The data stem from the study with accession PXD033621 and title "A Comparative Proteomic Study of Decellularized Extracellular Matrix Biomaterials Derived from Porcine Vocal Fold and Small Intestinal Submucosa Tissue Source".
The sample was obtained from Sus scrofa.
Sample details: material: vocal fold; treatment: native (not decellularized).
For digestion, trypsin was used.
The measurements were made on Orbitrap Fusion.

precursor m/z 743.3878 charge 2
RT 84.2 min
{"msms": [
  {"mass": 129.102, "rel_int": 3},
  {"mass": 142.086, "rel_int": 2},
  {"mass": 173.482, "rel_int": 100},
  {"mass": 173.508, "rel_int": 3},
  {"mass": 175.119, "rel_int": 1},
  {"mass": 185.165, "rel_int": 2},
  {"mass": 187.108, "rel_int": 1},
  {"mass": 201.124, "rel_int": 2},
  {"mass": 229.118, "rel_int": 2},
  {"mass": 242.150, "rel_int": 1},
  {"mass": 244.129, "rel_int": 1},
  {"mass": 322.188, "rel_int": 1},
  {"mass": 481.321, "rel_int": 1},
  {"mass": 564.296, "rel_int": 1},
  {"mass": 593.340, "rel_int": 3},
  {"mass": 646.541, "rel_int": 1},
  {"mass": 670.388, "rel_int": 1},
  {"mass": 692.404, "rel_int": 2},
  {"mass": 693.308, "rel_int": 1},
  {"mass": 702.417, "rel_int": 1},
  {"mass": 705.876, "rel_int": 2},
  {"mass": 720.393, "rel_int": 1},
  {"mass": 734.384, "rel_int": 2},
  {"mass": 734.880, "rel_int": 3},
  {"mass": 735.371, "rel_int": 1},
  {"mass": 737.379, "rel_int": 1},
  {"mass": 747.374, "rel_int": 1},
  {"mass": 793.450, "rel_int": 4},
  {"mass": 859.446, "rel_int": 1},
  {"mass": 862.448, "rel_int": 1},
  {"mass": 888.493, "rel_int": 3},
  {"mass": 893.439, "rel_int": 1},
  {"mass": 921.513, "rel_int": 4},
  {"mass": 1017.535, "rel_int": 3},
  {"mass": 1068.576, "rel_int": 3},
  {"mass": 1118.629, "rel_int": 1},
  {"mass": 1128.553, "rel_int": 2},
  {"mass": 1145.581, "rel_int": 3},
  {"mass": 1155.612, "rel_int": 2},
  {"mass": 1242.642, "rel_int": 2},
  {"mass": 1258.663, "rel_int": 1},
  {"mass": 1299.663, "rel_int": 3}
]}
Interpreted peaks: 175.119 y1, 244.129 b2, 322.188 y2, 593.340 y5, 692.404 y6, 693.308 b6, 734.384 precursor-H2O(2+), 734.880 precursor-NH3(2+), 793.450 y7, 893.439 b8, 921.513 y8, 1068.576 y9, 1155.612 y10, 1242.642 y11, 1299.663 y12
Leading candidate: K[Carboxymethyl]GSSFQTVSALFR
Estimated probability: 75%
Alternatives: something else (confidence 25%)